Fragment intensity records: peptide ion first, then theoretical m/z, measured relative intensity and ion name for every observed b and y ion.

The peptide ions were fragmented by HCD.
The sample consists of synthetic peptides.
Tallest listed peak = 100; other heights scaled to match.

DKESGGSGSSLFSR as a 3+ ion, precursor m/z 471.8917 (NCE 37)
175.119 24 y1
205.113 2 y3++
244.129 6 b2
261.655 1 y4++
262.151 25 y2
373.172 7 b3
409.219 100 y3
460.204 4 b4
517.225 3 b5
522.303 37 y4
574.247 7 b6
609.336 32 y5
661.279 1 b7
696.367 10 y6
753.389 7 y7
805.332 1 b9
892.364 2 b10

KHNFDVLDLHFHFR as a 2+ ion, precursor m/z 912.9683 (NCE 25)
175.119 14 y1
266.161 12 b2
322.187 7 y2
459.246 9 y3
606.315 9 y4
642.299 9 b5
741.368 8 b6
743.374 13 y5
780.391 26 y12++
848.921 100 y13++
856.458 33 y6
969.479 19 b8
971.485 9 y7
1082.563 7 b9
1084.569 10 y8
1183.637 20 y9
1219.622 10 b10
1298.664 14 y10
1445.732 6 y11
1559.775 22 y12

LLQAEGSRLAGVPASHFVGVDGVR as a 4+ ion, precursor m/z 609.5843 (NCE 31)
175.119 11 y1
227.175 34 b2
331.209 35 y3
355.234 12 b3
414.219 5 y12+++
426.271 2 b4
428.238 4 b8++
446.236 15 y4
447.242 2 y13+++
493.264 20 y9++
536.780 11 y10++
545.304 7 y5
572.299 4 y11++
602.326 46 y6
608.667 4 y18+++
612.335 4 b6
620.825 60 y12++
627.674 17 y19+++
670.359 2 y13++
670.689 24 y20+++
694.368 71 y21+++
698.870 5 y14++
699.367 5 b7
701.394 51 y7
734.389 5 y15++
737.054 100 y22+++
774.749 20 y23+++
848.462 40 y8
985.521 7 y9
1005.529 4 y20++
1041.048 4 y21++
1072.553 5 y10
1096.611 7 b11
1143.591 2 y11
1240.643 6 y12

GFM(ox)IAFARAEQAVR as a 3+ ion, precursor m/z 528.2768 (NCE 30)
175.119 9 y1
205.097 12 b2
274.187 5 y2
345.224 1 y3
352.133 18 b3
415.236 5 y7++
450.754 10 y8++
473.283 4 y4
524.288 35 y9++
559.807 96 y10++
616.349 100 y11++
673.363 2 y6
689.867 60 y12++

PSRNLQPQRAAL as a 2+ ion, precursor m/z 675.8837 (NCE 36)
132.102 8 y1
185.092 8 b2
341.193 18 b3
455.236 10 b4
461.249 10 b8++
539.299 34 b9++
568.320 16 b5
583.841 14 y10++
610.336 20 b11++
627.357 14 y11++
655.389 86 y6
696.379 100 b6
783.447 20 y7
793.432 10 b7
896.531 20 y8
921.490 12 b8
1010.574 46 y9

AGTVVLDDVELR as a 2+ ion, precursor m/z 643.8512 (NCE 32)
129.066 1 b2
175.119 9 y1
230.114 27 b3
288.203 14 y2
329.182 22 b4
417.246 6 y3
428.250 7 b5
516.314 18 y4
631.341 23 y5
746.368 51 y6
859.452 100 y7
958.520 91 y8
1057.589 12 y9

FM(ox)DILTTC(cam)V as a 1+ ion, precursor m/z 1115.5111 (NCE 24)
278.117 15 y2
295.111 6 b2
379.165 14 y3
410.138 21 b3
480.212 16 y4
523.222 76 b4
593.296 53 y5
636.306 100 b5
706.380 13 y6
737.354 76 b6
821.407 7 y7
838.401 65 b7
998.432 39 b8

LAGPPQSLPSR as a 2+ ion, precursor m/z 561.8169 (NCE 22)
175.119 1 y1
185.128 9 b2
242.150 4 b3
339.203 3 b4
359.204 30 y3
392.719 4 y7++
441.246 54 y8++
469.756 100 y9++
472.288 4 y4
505.275 14 y10++
559.320 7 y5
564.314 3 b6
651.346 2 b7
687.378 2 y6
764.430 13 b8
784.431 15 y7
881.484 4 y8
938.505 13 y9
1009.543 2 y10

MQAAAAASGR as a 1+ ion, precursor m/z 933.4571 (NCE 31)
175.119 100 y1
232.140 23 y2
260.106 43 b2
319.172 33 y3
331.143 72 b3
390.210 24 y4
402.181 73 b4
461.247 34 y5
473.218 91 b5
532.284 28 y6
544.255 100 b6
603.321 20 y7
615.292 74 b7
674.358 26 y8
702.324 29 b8

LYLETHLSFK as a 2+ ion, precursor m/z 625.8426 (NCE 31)
147.113 11 y1
277.155 60 b2
294.181 8 y2
366.706 5 y6++
381.213 16 y3
390.239 7 b3
431.227 4 y7++
487.769 30 y8++
494.297 14 y4
569.301 28 y9++
631.356 13 y5
732.404 32 y6
757.388 5 b6
861.446 60 y7
957.504 3 b8
974.531 100 y8
1137.594 23 y9

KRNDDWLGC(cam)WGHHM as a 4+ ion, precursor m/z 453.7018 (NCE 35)
150.058 46 y1
212.592 5 y3++
241.102 6 y4++
257.640 13 b4++
272.465 1 b6+++
285.203 2 b2
287.117 100 y2
310.159 2 b7+++
315.154 24 b5++
333.143 4 y8+++
334.142 6 y5++
399.246 6 b3
408.193 29 b6++
414.157 12 y6++
424.176 24 y3
442.668 24 y7++
464.735 15 b7++
481.198 59 y4
493.246 12 b8++
499.210 11 y8++
514.273 8 b4
573.261 7 b9++
629.300 26 b5
667.277 35 y5
707.277 4 y11++
763.341 2 b12++
815.379 9 b6
827.308 3 y6
884.329 11 y7
928.464 2 b7
985.485 6 b8
997.413 2 y8

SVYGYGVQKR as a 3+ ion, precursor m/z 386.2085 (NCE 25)
175.119 3 y1
187.108 11 b2
294.185 3 y5++
303.214 2 y2
375.716 15 y6++
404.227 30 y7++
431.272 6 y3
485.759 100 y8++
530.341 3 y4
535.293 2 y9++
587.362 20 y5
750.426 7 y6
807.447 11 y7

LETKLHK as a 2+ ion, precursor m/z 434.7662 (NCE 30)
147.113 71 y1
243.134 52 b2
284.172 35 y2
313.703 11 y5++
378.224 11 y6++
397.256 13 y3
626.398 100 y5
755.441 45 y6

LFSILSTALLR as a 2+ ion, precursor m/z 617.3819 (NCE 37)
175.119 18 y1
261.160 35 b2
288.203 4 y2
348.192 22 b3
401.287 4 y3
461.276 2 b4
472.324 7 y4
573.372 14 y5
574.360 2 b5
660.404 72 y6
773.488 85 y7
886.572 23 y8
973.604 100 y9
1120.672 10 y10